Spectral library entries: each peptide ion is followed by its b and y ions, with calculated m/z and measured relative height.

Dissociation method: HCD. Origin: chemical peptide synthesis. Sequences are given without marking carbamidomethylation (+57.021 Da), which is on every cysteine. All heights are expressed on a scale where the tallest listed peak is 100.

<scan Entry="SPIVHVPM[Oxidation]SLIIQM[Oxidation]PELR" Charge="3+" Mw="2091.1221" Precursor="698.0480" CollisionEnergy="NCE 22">
<mz_array>175.119 288.203 395.200 439.234 451.742 482.750 508.284 514.298 539.292 595.834 633.372 652.376 661.334 716.405 730.386 789.392 789.923 877.460 902.476 964.492 1015.560 1077.576 1190.660 1303.744</mz_array>
<intensity_array>7 7 14 7 42 23 21 74 93 86 16 37 49 37 12 84 44 7 100 7 56 42 42 14</intensity_array>
<ion>"y1" "y2" "y6^2" "b8^2" "y7^2" "b9^2" "y8^2" "y4" "b10^2" "b11^2" "b6" "b12^2" "y5" "b13^2" "y12^2" "y6" "b14^2" "b8" "y7" "b9" "y8" "b10" "b11" "b12"</ion>
</scan>

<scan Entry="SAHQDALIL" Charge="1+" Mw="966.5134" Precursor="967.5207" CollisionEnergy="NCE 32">
<mz_array>296.135 424.194 539.221 610.258 723.342 809.452 836.426</mz_array>
<intensity_array>44 33 46 100 85 8 38</intensity_array>
<ion>"b3" "b4" "b5" "b6" "b7" "y7" "b8"</ion>
</scan>

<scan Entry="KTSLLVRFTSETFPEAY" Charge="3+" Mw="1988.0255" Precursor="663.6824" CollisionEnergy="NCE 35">
<mz_array>159.095 182.081 230.150 253.118 430.266 479.214 523.821 543.350 567.338 631.859 682.383 755.917 804.443 868.965 904.483 1046.636 1262.710 1363.758 1510.826</mz_array>
<intensity_array>2 100 3 36 2 15 1 2 2 10 31 34 4 8 4 2 3 3 2</intensity_array>
<ion>"b3^2" "y1" "b2" "y2" "b4" "y4" "b9^2" "b5" "b10^2" "b11^2" "b12^2" "b13^2" "b14^2" "b15^2" "b16^2" "b9" "b11" "b12" "b13"</ion>
</scan>

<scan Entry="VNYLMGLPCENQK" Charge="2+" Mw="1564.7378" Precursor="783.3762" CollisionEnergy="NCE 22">
<mz_array>147.113 214.119 275.171 377.182 389.214 490.266 518.257 621.307 676.820 678.328 775.340 791.412 888.424 945.446 1076.486 1189.570 1352.634</mz_array>
<intensity_array>2 11 1 26 3 19 2 16 12 6 100 28 9 57 36 13 3</intensity_array>
<ion>"y1" "b2" "y2" "b3" "y3" "b4" "y4" "b5" "y11^2" "b6" "y6" "b7" "y7" "y8" "y9" "y10" "y11"</ion>
</scan>

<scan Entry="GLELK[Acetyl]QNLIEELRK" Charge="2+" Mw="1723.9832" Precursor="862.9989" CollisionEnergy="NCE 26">
<mz_array>147.113 171.113 300.155 303.214 413.239 416.298 545.341 583.345 656.883 674.383 711.404 713.425 777.946 787.467 789.946 825.446 900.551 938.531 1014.594 1051.615 1142.653 1180.657 1309.700 1312.758 1425.842 1554.885</mz_array>
<intensity_array>3 28 44 25 24 23 23 24 41 50 14 63 45 41 9 7 24 14 63 11 100 6 4 47 15 3</intensity_array>
<ion>"y1" "b2" "b3" "y2" "b4" "y3" "y4" "b5" "y10^2" "y5" "b6" "y11^2" "y12^2" "y6" "b13^2" "b7" "y7" "b8" "y8" "b9" "y9" "b10" "b11" "y10" "y11" "y12"</ion>
</scan>

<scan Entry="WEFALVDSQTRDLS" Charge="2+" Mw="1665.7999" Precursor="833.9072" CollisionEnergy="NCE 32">
<mz_array>219.134 316.129 463.198 490.262 534.235 591.310 647.319 719.368 746.387 806.400 921.427 1020.496 1133.580 1204.617 1333.654 1351.685 1480.728</mz_array>
<intensity_array>2 94 39 7 19 12 10 8 5 66 95 100 68 44 3 52 9</intensity_array>
<ion>"y2" "b2" "b3" "y4" "b4" "y5" "b5" "y6" "b6" "y7" "y8" "y9" "y10" "y11" "b11" "y12" "y13"</ion>
</scan>

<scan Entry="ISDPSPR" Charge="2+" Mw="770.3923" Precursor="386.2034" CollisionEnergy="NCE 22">
<mz_array>201.123 228.632 272.172 286.145 316.150 359.204 456.257 571.283 658.315</mz_array>
<intensity_array>28 7 1 8 12 3 100 46 63</intensity_array>
<ion>"b2" "y4^2" "y2" "y5^2" "b3" "y3" "y4" "y5" "y6"</ion>
</scan>

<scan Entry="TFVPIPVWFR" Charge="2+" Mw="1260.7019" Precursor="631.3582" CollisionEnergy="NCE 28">
<mz_array>249.123 348.192 352.698 409.240 445.245 457.766 507.300 508.267 704.388 817.472 914.525 1013.593</mz_array>
<intensity_array>79 13 9 1 1 9 10 1 35 3 100 8</intensity_array>
<ion>"b2" "b3" "y5^2" "y6^2" "b4" "y7^2" "y8^2" "y3" "y5" "y6" "y7" "y8"</ion>
</scan>

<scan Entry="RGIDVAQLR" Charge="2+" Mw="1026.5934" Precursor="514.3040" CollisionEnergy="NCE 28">
<mz_array>175.119 288.203 306.677 370.706 442.241 487.299 541.309 586.367 612.346 701.394 740.405 814.478 853.489 871.500</mz_array>
<intensity_array>56 5 6 3 95 11 13 100 18 9 35 5 28 29</intensity_array>
<ion>"y1" "y2" "b6^2" "b7^2" "b4" "y4" "b5" "y5" "b6" "y6" "b7" "y7" "b8" "y8"</ion>
</scan>

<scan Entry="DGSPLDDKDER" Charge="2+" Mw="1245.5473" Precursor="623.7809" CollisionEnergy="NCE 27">
<mz_array>173.056 175.119 260.088 304.162 357.140 419.188 445.714 470.225 494.241 537.757 547.283 566.267 585.251 662.310 700.278 777.337 828.373 890.421 943.400 987.474 1072.443</mz_array>
<intensity_array>5 6 8 53 2 2 1 2 100 16 5 31 3 7 1 15 3 7 27 26 2</intensity_array>
<ion>"b2" "y1" "b3" "y2" "b4" "y3" "y7^2" "b5" "y8^2" "y9^2" "y4" "y10^2" "b6" "y5" "b7" "y6" "b8" "y7" "b9" "y8" "b10"</ion>
</scan>

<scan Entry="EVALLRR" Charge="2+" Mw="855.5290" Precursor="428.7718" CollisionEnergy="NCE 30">
<mz_array>175.119 229.118 279.198 300.155 314.716 331.220 364.250 413.239 444.304 557.388 628.425 682.425 727.494</mz_array>
<intensity_array>94 38 9 20 38 5 100 6 16 16 51 31 1</intensity_array>
<ion>"y1" "b2" "y4^2" "b3" "y5^2" "y2" "y6^2" "b4" "y3" "y4" "y5" "b6" "y6"</ion>
</scan>

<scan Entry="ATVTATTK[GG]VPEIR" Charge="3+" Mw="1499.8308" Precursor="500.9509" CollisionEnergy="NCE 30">
<mz_array>173.092 175.119 257.653 272.160 288.203 373.208 417.246 428.256 444.743 478.780 514.298 529.304 545.293 564.822 613.367 615.346 664.880 855.505 888.479 956.552 1057.600 1128.637</mz_array>
<intensity_array>17 8 15 2 19 2 6 4 2 7 100 9 2 4 25 12 4 11 3 9 7 4</intensity_array>
<ion>"b2" "y1" "y4^2" "b3" "y2" "b4" "y3" "y6^2" "b8^2" "y7^2" "y4" "y8^2" "b6" "y9^2" "y5" "y10^2" "y11^2" "y6" "b8" "y7" "y8" "y9"</ion>
</scan>